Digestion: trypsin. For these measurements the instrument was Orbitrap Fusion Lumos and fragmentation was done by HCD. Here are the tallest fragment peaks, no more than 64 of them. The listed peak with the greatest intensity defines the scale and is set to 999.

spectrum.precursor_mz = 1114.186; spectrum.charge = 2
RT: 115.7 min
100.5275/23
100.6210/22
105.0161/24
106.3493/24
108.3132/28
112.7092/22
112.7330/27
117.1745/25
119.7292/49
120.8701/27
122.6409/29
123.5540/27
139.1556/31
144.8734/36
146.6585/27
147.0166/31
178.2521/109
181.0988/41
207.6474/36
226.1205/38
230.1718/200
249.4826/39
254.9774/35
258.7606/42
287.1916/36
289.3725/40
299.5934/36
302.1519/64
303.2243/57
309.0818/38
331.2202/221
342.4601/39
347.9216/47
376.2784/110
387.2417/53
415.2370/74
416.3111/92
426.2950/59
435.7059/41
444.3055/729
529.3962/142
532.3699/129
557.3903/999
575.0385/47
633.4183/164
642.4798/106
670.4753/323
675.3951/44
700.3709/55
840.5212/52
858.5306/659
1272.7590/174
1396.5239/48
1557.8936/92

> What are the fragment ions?
376.2784 y1 +K[+229.1629]; 532.3699 y3 +GV; 633.4183 y4 +T; 858.5306 y6 +PQ; 1272.7590 y10; 1557.8936 y13 +PTS; 331.2202 b1 +[+229.1629]-T; 444.3055 b2 +L; 557.3903 b3 +L; 670.4753 b4 +I; 840.5212 y6-H2O; 426.2950 b2-H2O; 303.2243 a1; 416.3111 a2; 529.3962 a3; 642.4798 a4; 226.1205 int. PQ; 302.1519 int. PGF; 415.2370 int. PGFL; 230.1718 intact tag

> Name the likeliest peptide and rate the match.
[+229.1629]-TLLIPTSPGFLPQTGVK[+229.1629], 99%

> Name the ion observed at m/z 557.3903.
m/z 557.3903 is b3: the first 3 residues (TLL), charge 1+.

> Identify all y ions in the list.
y1, y3, y4, y6, y10 and y13.

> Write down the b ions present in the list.
b1, b2, b3 and b4.

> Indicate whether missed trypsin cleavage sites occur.
No, none.